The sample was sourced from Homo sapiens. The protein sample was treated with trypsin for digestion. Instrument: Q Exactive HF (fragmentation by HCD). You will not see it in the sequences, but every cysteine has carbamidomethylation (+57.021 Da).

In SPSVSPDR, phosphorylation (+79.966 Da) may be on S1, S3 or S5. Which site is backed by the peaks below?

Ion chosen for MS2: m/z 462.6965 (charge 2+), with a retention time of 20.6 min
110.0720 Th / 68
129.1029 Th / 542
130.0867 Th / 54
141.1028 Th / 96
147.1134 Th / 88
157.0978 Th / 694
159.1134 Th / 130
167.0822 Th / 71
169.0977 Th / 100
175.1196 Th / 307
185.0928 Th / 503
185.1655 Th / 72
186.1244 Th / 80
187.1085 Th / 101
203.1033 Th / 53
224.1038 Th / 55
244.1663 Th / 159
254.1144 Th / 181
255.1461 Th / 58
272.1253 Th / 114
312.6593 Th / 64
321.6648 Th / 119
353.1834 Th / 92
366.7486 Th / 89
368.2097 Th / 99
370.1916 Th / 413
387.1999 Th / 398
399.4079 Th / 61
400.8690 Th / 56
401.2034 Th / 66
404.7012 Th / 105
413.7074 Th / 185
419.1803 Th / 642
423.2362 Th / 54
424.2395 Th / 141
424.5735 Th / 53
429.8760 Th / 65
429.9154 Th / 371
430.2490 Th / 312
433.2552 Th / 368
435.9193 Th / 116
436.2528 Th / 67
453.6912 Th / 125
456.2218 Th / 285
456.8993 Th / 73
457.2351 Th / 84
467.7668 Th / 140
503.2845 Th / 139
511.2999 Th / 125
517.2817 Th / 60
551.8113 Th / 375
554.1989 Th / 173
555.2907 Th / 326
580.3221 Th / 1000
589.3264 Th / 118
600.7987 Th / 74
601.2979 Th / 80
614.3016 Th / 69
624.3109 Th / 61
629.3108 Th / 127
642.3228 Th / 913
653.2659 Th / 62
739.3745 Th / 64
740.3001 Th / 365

The site is S5: SPSVS(ph)PDR. Modification at S5 explains b3 at 272.1253, y4 at 554.1989 and y5 at 653.2659; modification at S3 does not. Evidence: b2 at 185.0928, y7(2+) at 419.1803 and y6 at 740.3001. Fits S5. Does not fit S1.

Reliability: 0.99
Fragment annotation:
175.1196,y1
387.1999,y3
554.1989,y4
653.2659,y5
740.3001,y6
419.1803,y7(2+)
185.0928,b2
272.1253,b3
456.2218,y4-H3PO4
555.2907,y5-H3PO4
642.3228,y6-H3PO4
321.6648,y6-H3PO4(2+)
739.3745,y7-H3PO4
370.1916,y7-H3PO4(2+)
167.0822,b2-H2O
254.1144,b3-H2O
353.1834,b4-H2O
157.0978,a2
413.7074,p-H3PO4(2+)
453.6912,p-H2O(2+)
159.1134,int. SV-CO
169.0977,int. SV-H2O
187.1085,int. SV